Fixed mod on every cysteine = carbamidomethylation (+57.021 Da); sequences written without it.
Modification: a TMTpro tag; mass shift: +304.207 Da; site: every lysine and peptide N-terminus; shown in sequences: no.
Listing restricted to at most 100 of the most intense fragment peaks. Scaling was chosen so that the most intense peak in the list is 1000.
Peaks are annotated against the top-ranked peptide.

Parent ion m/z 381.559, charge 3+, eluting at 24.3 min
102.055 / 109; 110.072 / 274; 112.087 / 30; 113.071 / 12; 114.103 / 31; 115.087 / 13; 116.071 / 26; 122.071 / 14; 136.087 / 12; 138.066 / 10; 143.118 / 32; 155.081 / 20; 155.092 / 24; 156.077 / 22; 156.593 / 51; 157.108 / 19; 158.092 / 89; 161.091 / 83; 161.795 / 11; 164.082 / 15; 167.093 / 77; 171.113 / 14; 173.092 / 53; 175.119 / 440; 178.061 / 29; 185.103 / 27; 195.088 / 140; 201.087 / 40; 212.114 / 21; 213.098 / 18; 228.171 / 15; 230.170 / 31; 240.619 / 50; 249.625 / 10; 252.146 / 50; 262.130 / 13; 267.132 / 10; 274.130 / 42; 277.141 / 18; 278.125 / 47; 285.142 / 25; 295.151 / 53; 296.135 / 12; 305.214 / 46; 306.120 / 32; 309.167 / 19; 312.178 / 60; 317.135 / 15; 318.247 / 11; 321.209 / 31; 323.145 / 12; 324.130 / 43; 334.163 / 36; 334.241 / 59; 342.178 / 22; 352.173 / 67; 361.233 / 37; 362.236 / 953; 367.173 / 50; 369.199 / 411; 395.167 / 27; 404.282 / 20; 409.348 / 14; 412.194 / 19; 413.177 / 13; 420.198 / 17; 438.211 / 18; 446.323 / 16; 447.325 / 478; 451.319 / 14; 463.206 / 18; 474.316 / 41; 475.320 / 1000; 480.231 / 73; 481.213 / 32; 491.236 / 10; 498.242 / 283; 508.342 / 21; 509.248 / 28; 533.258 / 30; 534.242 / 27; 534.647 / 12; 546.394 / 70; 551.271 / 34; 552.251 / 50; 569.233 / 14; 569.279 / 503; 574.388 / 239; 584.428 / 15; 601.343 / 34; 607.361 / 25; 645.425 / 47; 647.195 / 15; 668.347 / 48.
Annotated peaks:
175.119,y1
312.178,y2
156.593,y2++
369.199,y3
185.103,y3++
498.242,y4
249.625,y4++
569.279,y5
285.142,y5++
668.347,y6
362.236,b1
475.320,b2
574.388,b3
645.425,b4
157.108,y1-H2O
158.092,y1-NH3
295.151,y2-NH3
352.173,y3-NH3
480.231,y4-H2O
481.213,y4-NH3
240.619,y4-H2O++
551.271,y5-H2O
552.251,y5-NH3
334.241,a1
447.325,a2
546.394,a3
143.118,int. VA-CO
167.093,int. GH-CO
171.113,int. VA
173.092,int. AE-CO
195.088,int. GH
201.087,int. AE
306.120,int. EGH-H2O
324.130,int. EGH
395.167,int. AEGH
102.055,Imm-E
110.072,Imm-H
112.087,Imm-R-NH3
305.214,cleaved tag
Peptide: GLVAEGHR
Assignment confidence: 99%
Runners-up: n/a
PTMs: only the fixed ones | Calculated monoisotopic mass: 1141.6528 Da | Share of listed intensity explained: 83% | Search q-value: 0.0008 | Neutral mass: 1141.655 Da

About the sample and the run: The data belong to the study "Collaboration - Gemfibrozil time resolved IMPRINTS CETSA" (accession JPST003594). The biological material was derived from Homo sapiens. The sample: strain: PC3; fraction: 7. The protein sample was treated with trypsin for digestion. Fragmentation was carried out by HCD, with Q Exactive as the instrument.